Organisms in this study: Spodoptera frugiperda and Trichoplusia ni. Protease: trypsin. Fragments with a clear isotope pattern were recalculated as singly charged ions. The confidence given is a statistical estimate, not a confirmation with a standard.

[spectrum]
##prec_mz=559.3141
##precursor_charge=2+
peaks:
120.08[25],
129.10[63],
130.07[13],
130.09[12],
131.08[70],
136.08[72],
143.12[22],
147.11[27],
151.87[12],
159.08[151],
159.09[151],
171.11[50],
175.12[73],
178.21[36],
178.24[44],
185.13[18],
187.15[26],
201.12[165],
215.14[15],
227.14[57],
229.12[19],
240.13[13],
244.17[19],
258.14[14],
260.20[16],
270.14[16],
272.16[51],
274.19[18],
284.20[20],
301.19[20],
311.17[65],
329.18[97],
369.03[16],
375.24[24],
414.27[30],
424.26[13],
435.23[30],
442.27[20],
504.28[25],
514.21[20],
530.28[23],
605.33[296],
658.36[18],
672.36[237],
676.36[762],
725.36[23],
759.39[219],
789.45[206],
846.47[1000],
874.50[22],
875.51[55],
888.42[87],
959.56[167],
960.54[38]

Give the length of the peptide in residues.
The peptide is 11 residues long.

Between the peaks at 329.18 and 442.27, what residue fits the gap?
The peaks are 113.09 apart, matching leucine or isoleucine (L/I) with residue mass 113.08.

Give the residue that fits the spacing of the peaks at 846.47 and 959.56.
The distance between the peaks is 113.09, which fits the residue mass of leucine or isoleucine (L/I), 113.08.

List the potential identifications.
SALGLATETVR
How sure: almost certain

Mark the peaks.
175.12 [y1] | 274.19 [y2] | 375.24 [y3] | 504.28 [y4] | 605.33 [y5] | 676.36 [y6] | 789.45 [y7] | 846.47 [y8] | 959.56 [y9] | 159.08 [b2] | 272.16 [b3] | 329.18 [b4] | 442.27 [b5] | 658.36 [y6-H2O] | 311.17 [b4-H2O] | 424.26 [b5-H2O] | 131.08 [a2] | 244.17 [a3] | 301.19 [a4] | 414.27 [a5] | 143.12 [int. LG-CO] | 171.11 [int. LG] | 185.13 [int. AL] | 201.12 [int. TV] | 284.20 [int. LGL]

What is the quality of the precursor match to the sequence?
The error is -0.2 ppm relative to the theoretical m/z of 559.3142.

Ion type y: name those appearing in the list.
y1, y2, y3, y4, y5, y6, y7, y8 and y9.

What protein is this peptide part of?
T-complex protein 1 subunit delta (LOC113497142, A0A7E5VVN0, Trichoplusia ni), residues 518 to 528.